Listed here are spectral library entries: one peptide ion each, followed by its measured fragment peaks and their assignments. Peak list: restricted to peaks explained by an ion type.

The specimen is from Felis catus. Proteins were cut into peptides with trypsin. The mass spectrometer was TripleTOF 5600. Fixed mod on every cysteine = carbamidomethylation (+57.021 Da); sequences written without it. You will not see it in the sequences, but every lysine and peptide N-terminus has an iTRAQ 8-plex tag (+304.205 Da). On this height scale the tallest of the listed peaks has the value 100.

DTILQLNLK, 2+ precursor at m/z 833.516
1. 305.212:7.28 <cleaved tag>
2. 420.241:24.13 <b1>
3. 451.312:20.13 <y1>
4. 521.279:7.87 <b2>
5. 564.394:5.00 <y2>
6. 616.359:3.55 <b3-H2O>
7. 634.372:18.08 <b3>
8. 678.439:5.67 <y3>
9. 747.445:20.12 <b4>
10. 875.513:5.69 <b5>
11. 988.598:5.60 <b6>
12. 1032.672:5.99 <y6>
13. 1102.648:6.34 <b7>
14. 1215.707:4.44 <b8>
15. 1246.789:3.99 <y8>
16. 1666.028:100.00 <prec>
Probability correct: 99%